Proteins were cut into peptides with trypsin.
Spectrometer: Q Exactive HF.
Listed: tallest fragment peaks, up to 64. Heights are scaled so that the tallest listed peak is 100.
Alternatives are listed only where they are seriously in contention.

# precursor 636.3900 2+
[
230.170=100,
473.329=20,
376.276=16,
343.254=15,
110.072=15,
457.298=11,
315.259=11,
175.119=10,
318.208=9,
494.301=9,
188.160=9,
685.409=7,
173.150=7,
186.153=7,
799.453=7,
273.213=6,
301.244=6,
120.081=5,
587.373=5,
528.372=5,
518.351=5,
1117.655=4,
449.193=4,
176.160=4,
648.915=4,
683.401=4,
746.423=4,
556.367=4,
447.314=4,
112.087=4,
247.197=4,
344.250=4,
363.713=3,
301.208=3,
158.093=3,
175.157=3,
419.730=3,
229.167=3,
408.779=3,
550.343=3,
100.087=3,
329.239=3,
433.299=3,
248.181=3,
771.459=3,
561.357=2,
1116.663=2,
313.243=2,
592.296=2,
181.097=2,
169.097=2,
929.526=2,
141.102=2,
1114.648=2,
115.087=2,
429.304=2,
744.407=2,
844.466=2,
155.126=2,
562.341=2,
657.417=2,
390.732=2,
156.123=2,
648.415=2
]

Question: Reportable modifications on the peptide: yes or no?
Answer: Yes, list a TMT 6/10/11-plex tag on the N-terminus and a TMT 6/10/11-plex tag on K7.

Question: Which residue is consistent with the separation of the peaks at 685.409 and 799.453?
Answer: gap=114.044; residue=asparagine (N); residue mass=114.043

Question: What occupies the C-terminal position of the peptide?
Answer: Residue: lysine (K).

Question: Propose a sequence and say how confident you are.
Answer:
1) [TMT6plex]-LNVENPK[TMT6plex]	very high

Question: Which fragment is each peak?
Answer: 376.276 y1+ +K[TMT6plex]; 473.329 y2+ +P; 587.373 y3+ +N; 929.526 y6+ +NVE; 343.254 b1+ +[TMT6plex]-L; 457.298 b2+ +N; 556.367 b3+ +V; 685.409 b4+ +E; 799.453 b5+ +N; 315.259 a1+; 429.304 a2+; 528.372 a3+; 657.417 a4+; 771.459 a5+; 230.170 tag ion

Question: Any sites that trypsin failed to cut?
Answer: No, none.

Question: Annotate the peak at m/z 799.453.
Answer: Identity of m/z 799.453: b5+ - the first 5 residues (LNVEN), charge 1+.

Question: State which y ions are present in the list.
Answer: y1, y2, y3 and y6.

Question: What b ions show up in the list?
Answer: b1, b2, b3, b4 and b5.